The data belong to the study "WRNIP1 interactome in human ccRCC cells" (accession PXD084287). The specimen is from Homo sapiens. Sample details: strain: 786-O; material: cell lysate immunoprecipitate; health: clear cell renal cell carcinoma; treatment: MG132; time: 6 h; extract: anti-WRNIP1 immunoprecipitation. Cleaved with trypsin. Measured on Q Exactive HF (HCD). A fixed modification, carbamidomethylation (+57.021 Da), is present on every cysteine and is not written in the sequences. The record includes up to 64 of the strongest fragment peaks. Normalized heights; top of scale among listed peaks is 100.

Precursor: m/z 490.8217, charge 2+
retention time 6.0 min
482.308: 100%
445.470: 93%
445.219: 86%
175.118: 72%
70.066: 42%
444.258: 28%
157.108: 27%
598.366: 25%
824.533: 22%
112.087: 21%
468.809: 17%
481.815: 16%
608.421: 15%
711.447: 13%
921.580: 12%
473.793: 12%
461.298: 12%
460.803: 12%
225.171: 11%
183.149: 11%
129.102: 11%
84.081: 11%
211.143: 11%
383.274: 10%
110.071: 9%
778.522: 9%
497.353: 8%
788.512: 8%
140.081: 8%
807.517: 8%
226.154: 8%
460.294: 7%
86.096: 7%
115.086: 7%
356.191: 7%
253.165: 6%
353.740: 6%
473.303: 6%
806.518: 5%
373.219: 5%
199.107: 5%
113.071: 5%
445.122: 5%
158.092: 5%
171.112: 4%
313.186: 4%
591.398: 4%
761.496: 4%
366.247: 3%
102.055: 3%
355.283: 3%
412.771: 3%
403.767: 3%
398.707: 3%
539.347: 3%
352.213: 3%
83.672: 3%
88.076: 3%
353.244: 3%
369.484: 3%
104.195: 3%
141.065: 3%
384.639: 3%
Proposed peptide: RILPKPTR, 99%
Theoretical neutral mass: 979.6291 Da
Matched intensity: 55%
Bonds covered: 6 of 7
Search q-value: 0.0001
Species: Homo sapiens
Precursor neutral mass: 979.629 Da
Labelled peaks:
482.308: 100% parent-NH3++
445.470: 93% unassigned
445.219: 86% unassigned
175.118: 72% y1
70.066: 42% Imm-P
444.258: 28% unassigned
157.108: 27% y1-H2O
598.366: 25% y5
824.533: 22% y7
112.087: 21% Imm-R-NH3
468.809: 17% unassigned
481.815: 16% parent-H2O++
608.421: 15% b5
711.447: 13% y6
921.580: 12% unassigned
473.793: 12% unassigned
461.298: 12% unassigned
460.803: 12% unassigned
225.171: 11% unassigned
183.149: 11% int. LP-CO
129.102: 11% unassigned
84.081: 11% Imm-K-NH3
211.143: 11% int. LP
383.274: 10% b3
110.071: 9% unassigned
778.522: 9% unassigned
497.353: 8% unassigned
788.512: 8% b7-H2O
140.081: 8% unassigned
807.517: 8% y7-NH3
226.154: 8% int. PK
460.294: 7% unassigned
86.096: 7% Imm-L/I
115.086: 7% unassigned
356.191: 7% y3-NH3
253.165: 6% b2-NH3
353.740: 6% unassigned
473.303: 6% unassigned
806.518: 5% b7
373.219: 5% y3
199.107: 5% int. PT
113.071: 5% unassigned
445.122: 5% unassigned
158.092: 5% y1-NH3
171.112: 4% int. PT-CO
313.186: 4% unassigned
591.398: 4% b5-NH3
761.496: 4% unassigned
366.247: 3% b3-NH3
102.055: 3% unassigned
355.283: 3% a3
412.771: 3% y7++
403.767: 3% b7++
398.707: 3% unassigned
539.347: 3% unassigned
352.213: 3% unassigned
83.672: 3% unassigned
88.076: 3% unassigned
353.244: 3% b6++
369.484: 3% unassigned
104.195: 3% unassigned
141.065: 3% unassigned
384.639: 3% unassigned